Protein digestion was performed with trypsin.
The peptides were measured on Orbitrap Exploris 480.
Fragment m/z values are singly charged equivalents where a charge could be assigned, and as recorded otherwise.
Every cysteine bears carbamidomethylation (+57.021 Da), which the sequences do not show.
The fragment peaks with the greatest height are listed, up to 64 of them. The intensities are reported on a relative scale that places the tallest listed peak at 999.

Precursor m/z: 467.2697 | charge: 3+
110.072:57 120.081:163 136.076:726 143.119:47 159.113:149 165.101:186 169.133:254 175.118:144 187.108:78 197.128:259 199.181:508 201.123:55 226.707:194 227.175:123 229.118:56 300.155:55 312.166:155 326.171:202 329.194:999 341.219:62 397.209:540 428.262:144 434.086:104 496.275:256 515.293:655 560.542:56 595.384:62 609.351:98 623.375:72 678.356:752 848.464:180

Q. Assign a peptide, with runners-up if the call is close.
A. LLPVEAVYSVPGR 99%

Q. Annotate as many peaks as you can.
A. 136.076 (imm Y), 159.113 (internal-SV-CO), 165.101 (y(3)++), 169.133 (internal-PV-CO), 175.118 (y(1)), 187.108 (internal-SV), 197.128 (internal-PV), 199.181 (a(2)), 201.123 (internal-VE-CO), 227.175 (b(2)), 229.118 (internal-VE), 300.155 (internal-VEA), 312.166 (y(3)-NH3), 326.171 (internal-PVE), 329.194 (y(3)), 397.209 (internal-PVEA), 428.262 (y(4)), 496.275 (internal-PVEAV), 515.293 (y(5)), 595.384 (a(6)), 623.375 (b(6)), 678.356 (y(6)), 848.464 (y(8))

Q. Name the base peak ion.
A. The signal at m/z 329.194 is annotated y(3): the last 3 residues (PGR), charge 1+.

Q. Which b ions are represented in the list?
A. b2 and b6.

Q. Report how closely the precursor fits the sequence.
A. Taking 467.2696 as the calculated m/z, the error equals +0.1 ppm.

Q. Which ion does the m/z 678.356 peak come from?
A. m/z 678.356 is assigned as y(6), that is, the last 6 residues (YSVPGR), charge 1+.